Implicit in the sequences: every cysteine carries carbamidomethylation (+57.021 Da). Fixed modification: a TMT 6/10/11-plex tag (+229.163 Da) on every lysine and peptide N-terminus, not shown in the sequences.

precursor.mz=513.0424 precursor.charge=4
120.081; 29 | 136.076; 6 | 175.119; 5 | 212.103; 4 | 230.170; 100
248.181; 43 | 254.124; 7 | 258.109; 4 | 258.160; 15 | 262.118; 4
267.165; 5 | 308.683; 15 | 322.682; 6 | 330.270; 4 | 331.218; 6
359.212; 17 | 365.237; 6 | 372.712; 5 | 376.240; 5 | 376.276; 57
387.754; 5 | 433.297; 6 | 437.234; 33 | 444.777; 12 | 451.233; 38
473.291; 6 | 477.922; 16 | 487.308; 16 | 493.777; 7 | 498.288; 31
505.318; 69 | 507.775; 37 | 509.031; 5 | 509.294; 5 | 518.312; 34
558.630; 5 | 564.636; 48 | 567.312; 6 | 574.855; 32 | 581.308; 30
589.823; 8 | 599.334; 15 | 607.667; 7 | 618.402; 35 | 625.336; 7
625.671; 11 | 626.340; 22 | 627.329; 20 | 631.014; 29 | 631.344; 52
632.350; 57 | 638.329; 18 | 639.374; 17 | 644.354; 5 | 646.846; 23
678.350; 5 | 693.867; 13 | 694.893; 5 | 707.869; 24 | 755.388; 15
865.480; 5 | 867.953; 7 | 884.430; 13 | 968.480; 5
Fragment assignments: 376.276 y1+ +K; 505.318 y2+ +E; 618.402 y3+ +I; 387.754 y4++ +R; 444.777 y5++ +N; 518.312 y6++ +F; 574.855 y7++ +L; 639.374 y8++ +E; 359.212 b1+ +E; 258.160 b2++ +R; 644.354 b3+ +E; 322.682 b3++; 451.233 b5++ +QE; 507.775 b6++ +L; 581.308 b7++ +F; 638.329 b8++ +N; 477.922 b9+++ +R; 558.630 b11+++ +IE; 487.308 y2-H2O+; 694.893 y9-NH3++; 498.288 b2-NH3+; 626.340 b3-H2O+; 627.329 b3-NH3+; 755.388 b4-NH3+; 884.430 b5-NH3+; 707.869 b9-NH3++; 331.218 a1+; 258.109 internal EQ; 262.118 internal FN; 120.081 immonium F; 230.170 tag ion
Best match: EREQELFNRIEK 0.99
Modifications: only the fixed ones | Molecular formula: C84[13C]8H151N23[15N]2O27 | Calculated mass: 2048.1420 Da | Error: -0.7 ppm | Share of listed intensity explained: 61% | Protein: RNA polymerase-associated protein RTF1 homolog (RTF1, Q92541) | Position in protein: 203-214 | Species: Homo sapiens | Residues whose order the peaks leave open: none

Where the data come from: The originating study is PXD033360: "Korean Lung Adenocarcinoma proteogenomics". Organism(s): Homo sapiens. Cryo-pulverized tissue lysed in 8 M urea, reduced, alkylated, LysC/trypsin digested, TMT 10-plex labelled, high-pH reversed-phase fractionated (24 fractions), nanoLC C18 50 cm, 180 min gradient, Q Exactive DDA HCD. Sample details: material: lung tissue; clinical group: never-smoker lung adenocarcinoma without EGFR or ALK alteration; extract: tryptic peptides, high-pH reversed-phase fraction, global proteome; fraction: 6. Cleaved with trypsin. Which instrument and fragmentation? Q Exactive and HCD.